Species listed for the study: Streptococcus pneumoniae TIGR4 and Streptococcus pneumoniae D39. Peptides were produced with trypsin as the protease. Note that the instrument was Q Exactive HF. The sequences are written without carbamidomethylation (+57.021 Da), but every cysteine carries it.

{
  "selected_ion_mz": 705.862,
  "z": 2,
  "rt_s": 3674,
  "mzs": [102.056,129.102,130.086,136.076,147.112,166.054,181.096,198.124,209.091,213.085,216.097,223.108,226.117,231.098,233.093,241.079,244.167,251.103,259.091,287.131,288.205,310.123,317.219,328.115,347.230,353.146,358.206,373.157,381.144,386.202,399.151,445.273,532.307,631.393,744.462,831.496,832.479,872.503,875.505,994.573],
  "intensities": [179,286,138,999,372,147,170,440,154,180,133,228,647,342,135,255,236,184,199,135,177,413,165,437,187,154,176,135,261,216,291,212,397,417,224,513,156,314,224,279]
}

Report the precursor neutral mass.
1409.709 Da; that is (m/z − 1.00728) times 2.

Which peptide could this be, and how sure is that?
  EESAYSIVSGAAVK (0.99)

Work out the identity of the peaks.
a1 = 102.06 | y1-H2O = 129.10 | y1-NH3 = 130.09 | imm Y = 136.08 | y1 = 147.11 | internal SGA = 216.10 | internal YS-CO = 223.11 | a2 = 231.10 | internal YS-H2O = 233.09 | b2-H2O = 241.08 | internal YS = 251.10 | b2 = 259.09 | y3 = 317.22 | b3-H2O = 328.12 | b4-H2O = 399.15 | y5 = 445.27 | y6 = 532.31 | y8 = 744.46 | y9 = 831.50 | y10 = 994.57

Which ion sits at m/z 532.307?
m/z 532.307 is due to y6, that is, the last 6 residues (SGAAVK), charge 1+.

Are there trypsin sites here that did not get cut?
None present.

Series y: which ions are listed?
y1, y3, y5, y6, y8, y9 and y10.

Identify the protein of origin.
Cd(2+)-exporting ATPase (SPD_1927, A0A0H2ZRH7, Streptococcus pneumoniae), residues 88 to 101.